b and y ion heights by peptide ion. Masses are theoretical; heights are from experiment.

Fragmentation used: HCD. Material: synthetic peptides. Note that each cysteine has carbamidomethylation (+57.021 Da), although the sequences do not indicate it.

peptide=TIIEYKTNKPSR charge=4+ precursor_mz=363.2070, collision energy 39
> 993.5476: 5 (y8)
> 830.4843: 19 (y7)
> 702.3893: 80 (y6)
> 601.3416: 35 (y5)
> 561.7988: 2 (y9 2+)
> 497.2774: 11 (y8 2+)
> 487.2987: 23 (y4)
> 415.7458: 23 (y7 2+)
> 359.2037: 98 (y3)
> 351.6983: 6 (y6 2+)
> 301.1745: 3 (y5 2+)
> 262.1510: 22 (y2)
> 215.1390: 39 (b2)
> 180.1055: 6 (y3 2+)
> 175.1190: 100 (y1)

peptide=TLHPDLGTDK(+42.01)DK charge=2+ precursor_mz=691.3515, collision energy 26
> 1235.5902: 3 (b11)
> 1167.5641: 3 (y10)
> 1120.5634: 2 (b10)
> 1030.5051: 100 (y9)
> 950.4578: 3 (b9)
> 933.4524: 5 (y8)
> 818.4254: 8 (y7)
> 705.3414: 5 (y6)
> 677.3617: 2 (b6)
> 648.3199: 1 (y5)
> 640.8277: 1 (y11 2+)
> 584.2856: 76 (y10 2+)
> 564.2776: 2 (b5)
> 547.2722: 2 (y4)
> 515.7562: 7 (y9 2+)
> 432.2453: 5 (y3)
> 352.1979: 73 (b3)
> 262.1397: 2 (y2)
> 215.1390: 1 (b2)
> 147.1128: 3 (y1)

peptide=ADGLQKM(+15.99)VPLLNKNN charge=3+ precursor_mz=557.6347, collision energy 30
> 859.4342: 44 (b8)
> 812.4625: 100 (y7)
> 760.3658: 43 (b7)
> 742.9163: 7 (y13 2+)
> 715.4097: 21 (y6)
> 613.3304: 28 (b6)
> 602.3256: 52 (y5)
> 529.7868: 9 (y9 2+)
> 489.2416: 27 (y4)
> 485.2354: 11 (b5)
> 478.7471: 13 (b9 2+)
> 430.2207: 14 (b8 2+)
> 406.7349: 73 (y7 2+)
> 380.6866: 32 (b7 2+)
> 375.1987: 21 (y3)
> 357.1768: 10 (b4)
> 247.1037: 5 (y2)
> 244.0928: 12 (b3)
> 187.0713: 19 (b2)
> 133.0608: 6 (y1)

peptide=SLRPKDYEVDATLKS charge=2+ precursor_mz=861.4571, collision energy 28
> 1488.7693: 49 (b13)
> 1375.6852: 29 (b12)
> 1365.6897: 12 (y12)
> 1274.6376: 31 (b11)
> 1203.6005: 48 (b10)
> 1088.5735: 17 (b9)
> 1025.5150: 20 (y9)
> 989.5051: 17 (b8)
> 817.9410: 12 (y14 2+)
> 808.9358: 100 (b14 2+)
> 744.8883: 64 (b13 2+)
> 697.3992: 46 (b6)
> 688.3463: 61 (b12 2+)
> 683.3484: 19 (y12 2+)
> 637.8224: 15 (b11 2+)
> 602.3038: 25 (b10 2+)
> 544.7904: 11 (b9 2+)
> 519.3137: 29 (y5)
> 448.2766: 14 (y4)
> 357.2245: 40 (b3)
> 347.2289: 19 (y3)
> 234.1448: 65 (y2)